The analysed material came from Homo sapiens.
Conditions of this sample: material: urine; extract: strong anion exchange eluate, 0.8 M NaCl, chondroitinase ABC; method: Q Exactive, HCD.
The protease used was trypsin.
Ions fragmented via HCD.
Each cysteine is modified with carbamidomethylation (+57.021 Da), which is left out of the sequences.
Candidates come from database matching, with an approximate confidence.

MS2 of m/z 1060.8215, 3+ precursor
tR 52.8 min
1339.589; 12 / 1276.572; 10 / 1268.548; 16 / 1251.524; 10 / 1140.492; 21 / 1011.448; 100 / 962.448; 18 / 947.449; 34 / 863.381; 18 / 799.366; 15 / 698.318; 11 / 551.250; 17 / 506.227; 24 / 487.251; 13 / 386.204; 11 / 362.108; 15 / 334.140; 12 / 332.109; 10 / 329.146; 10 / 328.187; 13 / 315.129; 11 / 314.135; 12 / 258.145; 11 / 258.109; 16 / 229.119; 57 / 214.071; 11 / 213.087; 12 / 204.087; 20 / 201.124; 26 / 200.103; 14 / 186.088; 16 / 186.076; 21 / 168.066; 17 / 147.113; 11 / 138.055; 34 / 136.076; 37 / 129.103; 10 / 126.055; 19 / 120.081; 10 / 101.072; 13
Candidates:
- VEVSEDFGVGQEITSYTAQEPDTFM(ox)EQK [very likely]
PTMs: oxidation on M25 | Monoisotopic mass: 3179.4129 Da | Matched intensity: 81% | Protein: Cadherin-1 (CDH1, P12830) | Location: 493-520 | Species: Homo sapiens | Neutral mass: 3179.443 Da | Order not fixed by the main ion series: V1-E2, S4-G8, G10-E12, I13-T17, P21-D22, M25-Q27
Assignments:
| m/z | ion |
|---|---|
| 1011.448 | y8+ |
| 229.119 | b2+ |
| 136.076 | immonium Y |
| 947.449 | y8-CH4SO+ |
| 201.124 | a2+ |
| 506.227 | y8++ |
| 1140.492 | y9+ |
| 962.448 | b9+ |
| 863.381 | b8+ |
| 551.250 | y4+ |
| 258.109 | int. QE |
| 1268.548 | y10+ |
| 186.088 | int. GQ |
| 799.366 | y6+ |
| 200.103 | int. AQ |
| 328.187 | b3+ |
| 487.251 | y4-CH4SO+ |
| 101.072 | immonium Q |
| 213.087 | int. PD |
| 314.135 | int. PDT |
| 1339.589 | y11+ |
| 698.318 | y5+ |
| 147.113 | y1+ |
| 315.129 | int. GQE |
| 258.145 | y2-NH3+ |
| 386.204 | y3-H2O+ |
| 1276.572 | b12+ |
| 1251.524 | y10-NH3+ |
| 129.103 | y1-H2O+ |
| 120.081 | immonium F |
| 332.109 | int. SED |
| 329.146 | int. AQE |